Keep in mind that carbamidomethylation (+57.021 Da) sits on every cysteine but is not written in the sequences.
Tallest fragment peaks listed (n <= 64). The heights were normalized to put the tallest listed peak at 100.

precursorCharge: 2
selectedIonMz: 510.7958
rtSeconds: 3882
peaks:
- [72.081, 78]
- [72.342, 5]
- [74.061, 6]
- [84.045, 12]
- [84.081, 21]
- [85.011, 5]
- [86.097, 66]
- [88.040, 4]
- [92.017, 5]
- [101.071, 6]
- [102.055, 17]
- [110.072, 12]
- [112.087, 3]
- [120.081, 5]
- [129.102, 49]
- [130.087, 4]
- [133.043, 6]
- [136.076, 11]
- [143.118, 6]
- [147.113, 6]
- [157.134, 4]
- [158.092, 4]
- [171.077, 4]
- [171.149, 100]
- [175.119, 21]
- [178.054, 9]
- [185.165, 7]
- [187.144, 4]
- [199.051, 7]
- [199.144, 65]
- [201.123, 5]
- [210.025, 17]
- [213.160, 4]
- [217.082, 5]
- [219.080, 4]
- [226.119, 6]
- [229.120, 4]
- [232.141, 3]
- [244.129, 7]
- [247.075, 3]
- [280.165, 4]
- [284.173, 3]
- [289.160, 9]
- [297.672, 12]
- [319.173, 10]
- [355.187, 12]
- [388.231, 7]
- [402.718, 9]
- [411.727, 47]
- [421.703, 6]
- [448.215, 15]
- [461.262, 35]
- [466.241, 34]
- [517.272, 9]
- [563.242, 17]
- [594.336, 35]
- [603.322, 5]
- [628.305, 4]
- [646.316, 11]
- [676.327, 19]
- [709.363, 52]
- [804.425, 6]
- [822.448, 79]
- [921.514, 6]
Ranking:
  VVLDKFSGR (0.99)
Error: +0.7 ppm; Matched intensity: 70%; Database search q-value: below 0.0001; Measured neutral mass: 1019.577 Da; Order taken from the database: none
Identified fragments: {"72.081": "immonium V", "84.081": "immonium K-17", "86.097": "immonium L/I", "88.040": "immonium D", "112.087": "immonium R-17", "120.081": "immonium F", "158.092": "y1-17", "171.149": "a2", "175.119": "y1", "185.165": "internal-VL-28", "199.144": "b2", "201.123": "internal-LD-28", "213.160": "internal-VL", "229.120": "internal-LD", "232.141": "y2", "244.129": "internal-DK", "289.160": "y5-17(2+)", "297.672": "y5(2+)", "319.173": "y3", "355.187": "y6(2+)", "402.718": "y7-18(2+)", "411.727": "y7(2+)", "461.262": "y8(2+)", "466.241": "y4", "594.336": "y5", "709.363": "y6", "822.448": "y7", "921.514": "y8"}

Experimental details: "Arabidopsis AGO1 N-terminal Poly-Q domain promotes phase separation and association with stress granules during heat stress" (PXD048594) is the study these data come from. The sample analysed here came from Arabidopsis thaliana. Sample conditions: material: seedlings, GFP immunoprecipitate. Protein digestion was performed with trypsin. Instrument = Q Exactive Plus.